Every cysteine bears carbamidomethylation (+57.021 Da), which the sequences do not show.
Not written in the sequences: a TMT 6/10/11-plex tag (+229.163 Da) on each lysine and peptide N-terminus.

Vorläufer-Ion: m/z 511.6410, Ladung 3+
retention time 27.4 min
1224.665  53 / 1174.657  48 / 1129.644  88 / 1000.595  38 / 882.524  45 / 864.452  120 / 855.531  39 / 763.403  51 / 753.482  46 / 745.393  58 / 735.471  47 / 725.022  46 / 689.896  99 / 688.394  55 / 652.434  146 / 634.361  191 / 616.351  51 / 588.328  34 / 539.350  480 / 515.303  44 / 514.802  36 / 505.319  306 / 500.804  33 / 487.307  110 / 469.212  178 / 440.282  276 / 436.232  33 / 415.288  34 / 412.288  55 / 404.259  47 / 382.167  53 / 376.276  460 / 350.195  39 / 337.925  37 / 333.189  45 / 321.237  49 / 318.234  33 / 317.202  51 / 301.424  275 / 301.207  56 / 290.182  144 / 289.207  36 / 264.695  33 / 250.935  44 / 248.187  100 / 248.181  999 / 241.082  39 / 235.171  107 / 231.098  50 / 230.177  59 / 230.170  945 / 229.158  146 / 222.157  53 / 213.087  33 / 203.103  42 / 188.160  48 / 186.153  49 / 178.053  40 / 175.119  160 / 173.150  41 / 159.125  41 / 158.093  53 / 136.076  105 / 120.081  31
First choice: ARVITEEEK (firm)
PTMs: only the fixed ones
Chemical formula: C61[13C]8H119N15[15N]2O21
Monoisotopic mass: 1531.8976 Da
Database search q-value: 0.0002
Source protein: Large ribosomal subunit protein eL13 (Rpl13, P47963)
Residues: 166-174
Taxon: Mus musculus
Stretches of unproven order: V3-I4
Peaks accounted for:
230.170	intact tag
539.350	b(3)-NH3
376.276	y(1)
505.319	y(2)
440.282	b(2)-NH3
634.361	y(3)
652.434	b(4)-NH3
229.158	b(2)²⁺
864.452	y(5)
487.307	y(2)-H2O
745.393	y(4)-H2O
301.207	b(1)
616.351	y(3)-H2O
763.403	y(4)
753.482	b(5)-NH3
882.524	b(6)-NH3
515.303	b(7)²⁺ iso1
514.802	b(7)²⁺

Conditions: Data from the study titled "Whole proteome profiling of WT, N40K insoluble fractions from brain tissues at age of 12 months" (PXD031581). Taxonomy: Mus musculus. The sample: run type: fraction series; material: hippocampus; time: 12 months of age; extract: RIPA-insoluble fraction (8 M urea, 2% SDS); tmt mix: wild type and N40K transgenic; fraction: 36. Proteins were cut into peptides with trypsin. Mass spectrometer: Q Exactive HF. Fragmentation method: HCD.